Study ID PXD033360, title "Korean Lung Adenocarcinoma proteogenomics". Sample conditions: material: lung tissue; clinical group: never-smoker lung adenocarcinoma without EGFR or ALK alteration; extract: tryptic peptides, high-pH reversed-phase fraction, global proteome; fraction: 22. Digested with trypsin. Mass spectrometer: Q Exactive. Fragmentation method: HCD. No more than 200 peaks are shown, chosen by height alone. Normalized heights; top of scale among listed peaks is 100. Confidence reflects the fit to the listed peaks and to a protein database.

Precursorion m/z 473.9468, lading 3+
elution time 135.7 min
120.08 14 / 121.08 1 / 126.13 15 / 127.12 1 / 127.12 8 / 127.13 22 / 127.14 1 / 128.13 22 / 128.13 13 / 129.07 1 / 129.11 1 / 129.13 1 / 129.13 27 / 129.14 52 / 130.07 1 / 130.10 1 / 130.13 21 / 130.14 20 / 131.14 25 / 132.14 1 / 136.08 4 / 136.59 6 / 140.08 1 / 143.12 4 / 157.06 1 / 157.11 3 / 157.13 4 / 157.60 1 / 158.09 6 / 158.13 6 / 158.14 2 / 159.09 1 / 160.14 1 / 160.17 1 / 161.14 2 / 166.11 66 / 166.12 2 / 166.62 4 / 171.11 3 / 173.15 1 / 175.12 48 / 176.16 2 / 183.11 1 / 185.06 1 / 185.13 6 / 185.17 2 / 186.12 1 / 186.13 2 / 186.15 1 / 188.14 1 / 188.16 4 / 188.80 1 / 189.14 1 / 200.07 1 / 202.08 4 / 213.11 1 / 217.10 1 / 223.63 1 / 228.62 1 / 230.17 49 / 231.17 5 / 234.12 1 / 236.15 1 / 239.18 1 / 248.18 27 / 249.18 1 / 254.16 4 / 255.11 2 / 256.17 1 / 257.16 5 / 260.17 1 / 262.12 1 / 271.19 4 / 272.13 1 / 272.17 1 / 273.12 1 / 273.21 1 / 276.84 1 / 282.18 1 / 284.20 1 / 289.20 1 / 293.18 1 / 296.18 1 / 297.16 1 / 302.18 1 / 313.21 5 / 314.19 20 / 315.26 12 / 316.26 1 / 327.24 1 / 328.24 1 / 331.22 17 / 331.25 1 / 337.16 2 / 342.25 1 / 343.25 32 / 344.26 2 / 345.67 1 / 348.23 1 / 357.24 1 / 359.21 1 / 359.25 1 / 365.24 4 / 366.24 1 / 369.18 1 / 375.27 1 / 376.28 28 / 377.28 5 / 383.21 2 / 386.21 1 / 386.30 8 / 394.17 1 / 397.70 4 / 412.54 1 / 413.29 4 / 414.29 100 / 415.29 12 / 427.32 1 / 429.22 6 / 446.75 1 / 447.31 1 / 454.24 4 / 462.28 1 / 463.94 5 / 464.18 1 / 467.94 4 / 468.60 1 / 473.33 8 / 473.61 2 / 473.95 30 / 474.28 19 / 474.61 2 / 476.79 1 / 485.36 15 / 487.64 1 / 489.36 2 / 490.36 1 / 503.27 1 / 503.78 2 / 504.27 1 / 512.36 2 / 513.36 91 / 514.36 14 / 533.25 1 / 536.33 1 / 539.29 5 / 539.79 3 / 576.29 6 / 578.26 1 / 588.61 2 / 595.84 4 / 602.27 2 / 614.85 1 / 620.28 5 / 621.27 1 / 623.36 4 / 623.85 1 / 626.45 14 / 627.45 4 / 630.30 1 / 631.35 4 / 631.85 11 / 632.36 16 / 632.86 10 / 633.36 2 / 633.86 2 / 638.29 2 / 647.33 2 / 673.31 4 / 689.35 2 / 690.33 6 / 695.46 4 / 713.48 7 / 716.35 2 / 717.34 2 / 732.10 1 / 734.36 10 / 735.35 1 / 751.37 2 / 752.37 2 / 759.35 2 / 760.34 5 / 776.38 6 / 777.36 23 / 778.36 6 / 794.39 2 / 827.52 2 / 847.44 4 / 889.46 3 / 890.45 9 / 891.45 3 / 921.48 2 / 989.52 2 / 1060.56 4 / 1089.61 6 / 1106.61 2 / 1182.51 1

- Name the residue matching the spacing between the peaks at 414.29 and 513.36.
  gap=99.07; residue=valine (V); residue mass=99.07

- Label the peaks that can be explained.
  175.12: y1 +R
331.22: y2 +R
166.11: y2 2+
223.63: y3 2+ +D
297.16: y4 2+ +F
794.39: y6 +SN
397.70: y6 2+
454.24: y7 2+ +I
503.78: y8 2+ +V
539.29: y9 2+ +A
343.25: b1 +(tmt)-L
414.29: b2 +A
513.36: b3 +V
626.45: b4 +I
713.48: b5 +S
827.52: b6 +N
1089.61: b8 +FD
623.36: b9 2+ +R
157.11: y1-H2O
158.09: y1-NH3
313.21: y2-H2O
314.19: y2-NH3
157.60: y2-NH3 2+
429.22: y3-NH3
576.29: y4-NH3
689.35: y5-H2O
690.33: y5-NH3
345.67: y5-NH3 2+
776.38: y6-H2O
777.36: y6-NH3
889.46: y7-H2O
890.45: y7-NH3
989.52: y8-NH3
1060.56: y9-NH3
695.46: b5-H2O
614.85: b9-NH3 2+
315.26: a1
386.30: a2
485.36: a3
467.94: p-H2O 3+
473.95: p 3+
143.12: internal AV-CO
171.11: internal AV
202.08: internal SN
234.12: internal NF-CO
262.12: internal NF
272.13: internal DR
284.20: internal AVI
464.18: internal SNFD
533.25: internal NFDR
120.08: immonium F
129.11: immonium R
230.17: intact tag
126.13: tag reporter
127.12: tag reporter
127.12: tag reporter
127.13: tag reporter
127.14: tag reporter
128.13: tag reporter
128.13: tag reporter
129.13: tag reporter
129.13: tag reporter
129.14: tag reporter
130.13: tag reporter
130.14: tag reporter
131.14: tag reporter
121.08: immonium F isotope
132.14: tag reporter isotope
166.62: y2 2+ isotope
231.17: intact tag isotope
316.26: a1 isotope
344.26: b1 isotope
415.29: b2 isotope
474.28: p 3+ isotope
474.61: p 3+ 2nd isotope
504.27: y8 2+ isotope
514.36: b3 isotope
539.79: y9 2+ isotope
627.45: b4 isotope
778.36: y6-NH3 isotope

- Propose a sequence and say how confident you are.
  - (tmt)-LAVISNFDRR, 99%

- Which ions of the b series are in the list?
  b1, b2, b3, b4, b5, b6, b8 and b9.

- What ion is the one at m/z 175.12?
  m/z 175.12 represents y1, namely the last residue (R), charge 1+.

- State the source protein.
  Haloacid dehalogenase-like hydrolase domain-containing protein 3 (HDHD3, Q9BSH5), residues 131 to 140.

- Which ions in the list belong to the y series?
  y1, y2, y3, y4, y6, y7, y8 and y9.